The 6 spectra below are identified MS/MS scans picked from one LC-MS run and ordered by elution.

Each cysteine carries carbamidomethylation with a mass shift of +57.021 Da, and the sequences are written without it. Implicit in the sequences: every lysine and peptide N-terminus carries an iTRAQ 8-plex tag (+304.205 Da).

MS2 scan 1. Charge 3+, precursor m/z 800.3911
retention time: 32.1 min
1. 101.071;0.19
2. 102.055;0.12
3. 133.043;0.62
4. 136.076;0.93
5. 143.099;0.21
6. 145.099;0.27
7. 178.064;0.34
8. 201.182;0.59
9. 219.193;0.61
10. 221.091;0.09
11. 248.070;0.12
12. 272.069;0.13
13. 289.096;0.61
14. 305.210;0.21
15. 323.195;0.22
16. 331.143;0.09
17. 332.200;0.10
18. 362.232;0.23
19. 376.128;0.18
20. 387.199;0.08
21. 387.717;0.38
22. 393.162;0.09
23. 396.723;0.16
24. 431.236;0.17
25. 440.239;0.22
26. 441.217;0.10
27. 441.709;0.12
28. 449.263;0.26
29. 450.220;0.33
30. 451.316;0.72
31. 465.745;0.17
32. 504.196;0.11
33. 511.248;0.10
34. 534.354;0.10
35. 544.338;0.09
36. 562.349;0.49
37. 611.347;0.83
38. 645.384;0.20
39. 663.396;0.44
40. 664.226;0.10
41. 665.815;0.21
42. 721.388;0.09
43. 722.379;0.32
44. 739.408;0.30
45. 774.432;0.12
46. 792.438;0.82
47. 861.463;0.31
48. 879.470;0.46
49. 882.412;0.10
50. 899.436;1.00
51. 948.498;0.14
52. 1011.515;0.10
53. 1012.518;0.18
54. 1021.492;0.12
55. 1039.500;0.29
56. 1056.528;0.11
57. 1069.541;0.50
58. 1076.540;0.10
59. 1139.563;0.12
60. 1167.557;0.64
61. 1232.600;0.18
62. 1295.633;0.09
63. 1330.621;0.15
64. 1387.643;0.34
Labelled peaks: {"451.316": "y_1+ +K", "611.347": "y_2+ +C", "739.408": "y_3+ +Q", "899.436": "y_4+ +C", "450.220": "y_4++", "1012.518": "y_5+ +I", "1069.541": "y_6+ +G", "1232.600": "y_7+ +Y", "362.232": "b_1+ +G", "449.263": "b_2+ +S", "562.349": "b_3+ +L", "663.396": "b_4+ +T", "792.438": "b_5+ +E", "879.470": "b_6+ +S", "1039.500": "b_7+ +C", "1167.557": "b_8+ +Q", "1330.621": "b_9+ +Y", "1387.643": "b_10+ +G", "722.379": "y_3-NH3+", "882.412": "y_4-NH3+", "441.709": "y_4-NH3++", "544.338": "b_3-H2O+", "645.384": "b_4-H2O+", "774.432": "b_5-H2O+", "861.463": "b_6-H2O+", "1021.492": "b_7-H2O+", "534.354": "a_3+", "1139.563": "a_8+", "221.091": "int(YG)", "248.070": "int(SC)", "289.096": "int(CQ)", "331.143": "int(GIC)", "376.128": "int(SCQ)", "101.071": "imm Q", "102.055": "imm E", "133.043": "imm C(cam)", "136.076": "imm Y", "305.210": "cleaved tag"}
Proposed peptides:
1. GSLTESCQYGICQCK	high
PTMs: only the fixed ones
Formula: C85[13C]14H163N27[15N]2O33S3
Measured neutral mass: 2398.151 Da

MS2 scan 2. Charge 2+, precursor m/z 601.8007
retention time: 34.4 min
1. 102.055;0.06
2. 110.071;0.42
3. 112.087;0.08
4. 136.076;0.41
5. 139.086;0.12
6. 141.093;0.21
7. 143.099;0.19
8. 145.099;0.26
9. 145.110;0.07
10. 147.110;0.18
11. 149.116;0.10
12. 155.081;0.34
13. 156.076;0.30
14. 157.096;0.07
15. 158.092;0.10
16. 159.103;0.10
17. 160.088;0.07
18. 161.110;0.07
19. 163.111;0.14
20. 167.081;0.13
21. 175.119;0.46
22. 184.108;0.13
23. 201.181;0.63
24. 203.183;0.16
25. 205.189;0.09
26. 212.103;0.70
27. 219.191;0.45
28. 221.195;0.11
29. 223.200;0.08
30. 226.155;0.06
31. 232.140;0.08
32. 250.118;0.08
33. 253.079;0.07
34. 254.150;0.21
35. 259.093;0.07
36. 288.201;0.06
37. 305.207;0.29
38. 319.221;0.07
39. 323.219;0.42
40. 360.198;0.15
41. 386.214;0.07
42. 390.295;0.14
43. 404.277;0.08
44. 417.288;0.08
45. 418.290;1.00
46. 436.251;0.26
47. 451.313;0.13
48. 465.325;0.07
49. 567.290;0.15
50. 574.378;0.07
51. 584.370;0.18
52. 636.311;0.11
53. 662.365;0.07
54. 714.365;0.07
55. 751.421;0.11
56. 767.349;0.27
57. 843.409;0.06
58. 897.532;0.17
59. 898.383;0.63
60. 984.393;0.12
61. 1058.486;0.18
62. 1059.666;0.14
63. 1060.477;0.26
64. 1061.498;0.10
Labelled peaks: {"175.119": "y_1+ +R", "360.198": "y_3+ +NA", "636.311": "y_5+ +FE", "767.349": "y_6+ +M", "436.251": "b_1+ +M", "567.290": "b_2+ +M", "714.365": "b_3+ +F", "843.409": "b_4+ +E", "158.092": "y_1-NH3+", "102.055": "imm E", "112.087": "imm R-NH3"}
Proposed peptides:
1. MMFENAR	fairly high
PTMs: only the fixed ones
Formula: C44[13C]7H83N14[15N]O14S2
Measured neutral mass: 1201.587 Da

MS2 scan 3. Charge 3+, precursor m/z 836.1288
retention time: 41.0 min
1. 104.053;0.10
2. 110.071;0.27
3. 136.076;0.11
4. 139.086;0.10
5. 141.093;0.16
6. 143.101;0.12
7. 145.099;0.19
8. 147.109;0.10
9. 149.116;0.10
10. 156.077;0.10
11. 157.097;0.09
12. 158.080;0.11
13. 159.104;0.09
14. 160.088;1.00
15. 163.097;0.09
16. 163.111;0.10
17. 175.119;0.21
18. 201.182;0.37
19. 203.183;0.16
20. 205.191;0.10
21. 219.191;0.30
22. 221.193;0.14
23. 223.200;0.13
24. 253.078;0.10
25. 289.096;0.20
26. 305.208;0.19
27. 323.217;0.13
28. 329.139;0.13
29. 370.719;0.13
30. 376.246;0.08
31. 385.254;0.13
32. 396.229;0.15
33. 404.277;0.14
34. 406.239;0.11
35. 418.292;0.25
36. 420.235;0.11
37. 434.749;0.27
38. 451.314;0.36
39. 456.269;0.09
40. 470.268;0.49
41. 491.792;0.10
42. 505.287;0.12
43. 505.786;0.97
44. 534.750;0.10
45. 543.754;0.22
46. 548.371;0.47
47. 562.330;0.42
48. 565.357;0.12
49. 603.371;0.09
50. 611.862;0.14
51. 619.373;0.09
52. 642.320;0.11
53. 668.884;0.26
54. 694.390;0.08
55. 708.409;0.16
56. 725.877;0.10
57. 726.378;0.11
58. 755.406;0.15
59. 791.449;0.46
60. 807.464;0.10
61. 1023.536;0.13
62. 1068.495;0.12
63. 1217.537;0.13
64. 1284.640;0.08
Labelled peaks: {"451.314": "y_1+ +K", "548.371": "y_2+ +P", "708.409": "y_3+ +C", "807.464": "y_4+ +V", "1023.536": "y_6+ +SE", "1284.640": "y_8+ +NF", "404.277": "b_1+ +V", "603.371": "b_3+ +QA", "370.719": "b_4++ +H", "406.239": "b_5++ +A", "434.749": "b_6++ +G", "470.268": "b_7++ +A", "505.786": "b_8++ +A", "562.330": "b_9++ +L", "611.862": "b_10++ +V", "668.884": "b_11++ +N", "110.071": "imm H"}
Proposed peptides:
1. VQAHAGAALVNFSEVCPK	high
PTMs: only the fixed ones
Formula: C97[13C]14H180N30[15N]2O31S
Measured neutral mass: 2505.365 Da

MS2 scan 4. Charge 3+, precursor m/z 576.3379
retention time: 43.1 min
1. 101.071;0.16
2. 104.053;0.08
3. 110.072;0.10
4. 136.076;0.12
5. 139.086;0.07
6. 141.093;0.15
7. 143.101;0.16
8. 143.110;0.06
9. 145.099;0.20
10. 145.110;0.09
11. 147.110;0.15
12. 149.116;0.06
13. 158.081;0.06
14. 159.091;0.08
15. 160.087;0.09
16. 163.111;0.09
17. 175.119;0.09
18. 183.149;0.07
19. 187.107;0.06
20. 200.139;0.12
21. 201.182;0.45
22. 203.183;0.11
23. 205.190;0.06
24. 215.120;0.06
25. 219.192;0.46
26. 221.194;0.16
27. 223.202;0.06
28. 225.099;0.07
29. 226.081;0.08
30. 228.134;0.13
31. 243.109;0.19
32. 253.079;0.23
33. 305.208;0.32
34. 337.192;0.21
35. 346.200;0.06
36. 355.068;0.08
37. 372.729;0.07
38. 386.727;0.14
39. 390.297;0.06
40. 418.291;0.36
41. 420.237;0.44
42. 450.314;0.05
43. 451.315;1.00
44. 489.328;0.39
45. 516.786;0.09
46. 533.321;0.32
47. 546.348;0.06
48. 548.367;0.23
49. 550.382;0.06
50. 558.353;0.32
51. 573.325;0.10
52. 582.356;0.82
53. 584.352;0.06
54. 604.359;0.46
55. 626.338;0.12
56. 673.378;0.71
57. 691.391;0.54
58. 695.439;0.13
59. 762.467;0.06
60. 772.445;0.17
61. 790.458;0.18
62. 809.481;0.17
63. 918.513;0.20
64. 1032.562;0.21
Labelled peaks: {"451.315": "y_1+ +K", "582.356": "y_2+ +M", "695.439": "y_3+ +L", "809.481": "y_4+ +N", "420.237": "b_1+ +D", "533.321": "b_2+ +L", "604.359": "b_3+ +A", "691.391": "b_4+ +S", "790.458": "b_5+ +V", "918.513": "b_6+ +Q", "1032.562": "b_7+ +N", "673.378": "b_4-H2O+", "772.445": "b_5-H2O+", "762.467": "a_5+", "187.107": "int(SV)", "200.139": "int(VQ-CO)", "228.134": "int(VQ)", "243.109": "int(QN)", "101.071": "imm Q", "104.053": "imm M"}
Proposed peptides:
1. DLASVQNLMK	high
PTMs: only the fixed ones
Formula: C61[13C]14H131N19[15N]2O22S
Measured neutral mass: 1725.992 Da

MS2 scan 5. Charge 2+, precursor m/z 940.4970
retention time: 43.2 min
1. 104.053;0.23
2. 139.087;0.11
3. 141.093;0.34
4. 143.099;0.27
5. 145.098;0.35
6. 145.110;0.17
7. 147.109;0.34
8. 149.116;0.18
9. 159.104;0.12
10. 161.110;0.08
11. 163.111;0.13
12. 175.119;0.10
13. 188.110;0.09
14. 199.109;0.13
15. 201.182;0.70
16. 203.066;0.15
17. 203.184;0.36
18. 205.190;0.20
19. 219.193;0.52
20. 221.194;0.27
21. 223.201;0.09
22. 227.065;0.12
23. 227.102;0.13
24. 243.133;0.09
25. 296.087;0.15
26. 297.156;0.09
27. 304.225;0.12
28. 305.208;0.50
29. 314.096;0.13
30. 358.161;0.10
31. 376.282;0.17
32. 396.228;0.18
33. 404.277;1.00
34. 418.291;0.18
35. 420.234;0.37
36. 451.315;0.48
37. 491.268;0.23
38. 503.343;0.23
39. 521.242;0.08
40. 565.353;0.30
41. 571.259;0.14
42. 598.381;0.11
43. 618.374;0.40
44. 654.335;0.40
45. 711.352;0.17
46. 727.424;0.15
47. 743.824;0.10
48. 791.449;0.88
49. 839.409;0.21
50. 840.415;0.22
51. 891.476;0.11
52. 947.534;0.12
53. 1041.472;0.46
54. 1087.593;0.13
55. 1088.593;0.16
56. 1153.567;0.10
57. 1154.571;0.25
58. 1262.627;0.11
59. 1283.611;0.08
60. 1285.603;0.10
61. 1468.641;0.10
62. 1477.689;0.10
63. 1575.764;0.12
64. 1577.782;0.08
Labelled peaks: {"451.315": "y_1+ +K", "598.381": "y_2+ +F", "727.424": "y_3+ +E", "1262.627": "y_8+", "404.277": "b_1+ +V", "503.343": "b_2+ +V", "618.374": "b_3+ +D", "891.476": "b_6+ +GSE", "1153.567": "b_8+ +FD", "376.282": "a_1+", "305.208": "cleaved tag"}
Proposed peptides:
1. VVDGSEFDEFK	high
PTMs: only the fixed ones
Formula: C71[13C]14H130N18[15N]2O27
Measured neutral mass: 1878.979 Da

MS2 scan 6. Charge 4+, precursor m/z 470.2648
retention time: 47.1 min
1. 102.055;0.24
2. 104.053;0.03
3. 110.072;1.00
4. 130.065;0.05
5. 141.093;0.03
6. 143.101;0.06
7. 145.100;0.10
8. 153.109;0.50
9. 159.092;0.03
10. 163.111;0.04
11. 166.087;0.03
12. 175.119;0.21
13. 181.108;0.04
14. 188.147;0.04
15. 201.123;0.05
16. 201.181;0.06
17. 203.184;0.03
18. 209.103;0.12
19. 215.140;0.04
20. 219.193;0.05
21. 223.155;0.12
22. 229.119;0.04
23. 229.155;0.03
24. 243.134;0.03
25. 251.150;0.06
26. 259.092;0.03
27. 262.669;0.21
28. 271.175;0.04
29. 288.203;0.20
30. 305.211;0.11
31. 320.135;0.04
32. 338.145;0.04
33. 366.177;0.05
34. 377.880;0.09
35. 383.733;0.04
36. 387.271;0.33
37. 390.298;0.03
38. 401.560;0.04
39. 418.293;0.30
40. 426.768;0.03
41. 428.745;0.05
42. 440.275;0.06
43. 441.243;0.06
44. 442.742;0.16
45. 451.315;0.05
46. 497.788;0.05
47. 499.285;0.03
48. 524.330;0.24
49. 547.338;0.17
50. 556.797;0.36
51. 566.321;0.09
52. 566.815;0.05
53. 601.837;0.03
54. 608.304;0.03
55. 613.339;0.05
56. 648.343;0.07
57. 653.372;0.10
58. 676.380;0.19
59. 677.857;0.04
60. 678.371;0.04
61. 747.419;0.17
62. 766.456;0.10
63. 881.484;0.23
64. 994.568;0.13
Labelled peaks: {"175.119": "y_1+ +R", "288.203": "y_2+ +L", "387.271": "y_3+ +V", "524.330": "y_4+ +H", "262.669": "y_4++", "653.372": "y_5+ +E", "766.456": "y_6+ +L", "383.733": "y_6++", "881.484": "y_7+ +D", "441.243": "y_7++", "994.568": "y_8+ +I", "497.788": "y_8++", "566.321": "y_9++ +H", "377.880": "y_9+++", "601.837": "y_10++ +A", "401.560": "y_10+++", "418.293": "b_1+ +L", "547.338": "b_2+ +E", "676.380": "b_3+ +E", "747.419": "b_4+ +A", "442.742": "b_5++ +H", "499.285": "b_6++ +I", "556.797": "b_7++ +D", "613.339": "b_8++ +L", "677.857": "b_9++ +E", "271.175": "y_2-NH3+", "390.298": "a_1+", "181.108": "int(AH-CO)", "201.123": "int(ID-CO)", "209.103": "int(AH)", "215.140": "int(LE-CO)", "223.155": "int(HI-CO)", "229.119": "int(ID)", "243.134": "int(LE)", "251.150": "int(HI)", "259.092": "int(EE)", "320.135": "int(EAH-H2O)", "338.145": "int(EAH)", "366.177": "int(HID)", "102.055": "imm E", "110.072": "imm H", "305.211": "cleaved tag"}
Proposed peptides:
1. LEEAHIDLEHVLR	high
PTMs: only the fixed ones
Formula: C76[13C]7H136N23[15N]O25
Measured neutral mass: 1877.030 Da

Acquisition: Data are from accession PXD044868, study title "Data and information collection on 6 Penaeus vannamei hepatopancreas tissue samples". Sampled organism(s): Penaeus vannamei. Recorded for this sample: material: hepatopancreas; treatment: white spot syndrome virus infection; time: 12 h post infection. Cleavage enzyme: trypsin. Data acquired on Q Exactive HF.